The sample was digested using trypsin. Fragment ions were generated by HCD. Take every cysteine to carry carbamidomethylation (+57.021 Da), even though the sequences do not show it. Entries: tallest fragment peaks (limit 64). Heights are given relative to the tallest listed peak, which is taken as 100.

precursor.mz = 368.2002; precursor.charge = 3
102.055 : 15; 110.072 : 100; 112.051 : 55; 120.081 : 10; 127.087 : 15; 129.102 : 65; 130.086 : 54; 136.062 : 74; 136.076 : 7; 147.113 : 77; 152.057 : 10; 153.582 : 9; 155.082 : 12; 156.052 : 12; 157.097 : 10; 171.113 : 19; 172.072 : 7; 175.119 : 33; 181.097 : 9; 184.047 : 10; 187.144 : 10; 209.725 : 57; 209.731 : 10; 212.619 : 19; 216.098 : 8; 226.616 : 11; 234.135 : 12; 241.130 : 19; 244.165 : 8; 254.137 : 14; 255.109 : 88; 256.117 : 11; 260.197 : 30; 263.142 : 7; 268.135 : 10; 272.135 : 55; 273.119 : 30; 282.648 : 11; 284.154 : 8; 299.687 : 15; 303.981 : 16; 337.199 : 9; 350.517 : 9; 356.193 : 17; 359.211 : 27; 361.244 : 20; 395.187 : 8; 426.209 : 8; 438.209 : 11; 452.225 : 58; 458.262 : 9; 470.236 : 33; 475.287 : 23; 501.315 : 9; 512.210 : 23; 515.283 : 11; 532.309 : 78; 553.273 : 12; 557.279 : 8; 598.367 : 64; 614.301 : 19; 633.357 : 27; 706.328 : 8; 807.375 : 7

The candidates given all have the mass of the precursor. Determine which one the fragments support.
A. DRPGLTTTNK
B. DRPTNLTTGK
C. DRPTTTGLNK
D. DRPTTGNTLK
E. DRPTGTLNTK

Select D (DRPTTGNTLK). Counting the matched b and y ions gives 4 for A, 4 for B, 5 for C, 8 for D and 5 for E.

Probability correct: 0.99
Marked peaks: 129.102 [y1-H2O] | 130.086 [y1-NH3] | 147.113 [y1] | 226.616 [b4-H2O^2] | 255.109 [b2-NH3] | 260.197 [y2] | 272.135 [b2] | 273.119 [internal TGN] | 361.244 [y3] | 452.225 [b4-H2O] | 458.262 [y4-NH3] | 470.236 [b4] | 475.287 [y4] | 515.283 [y5-NH3] | 532.309 [y5] | 553.273 [b5-H2O] | 633.357 [y6]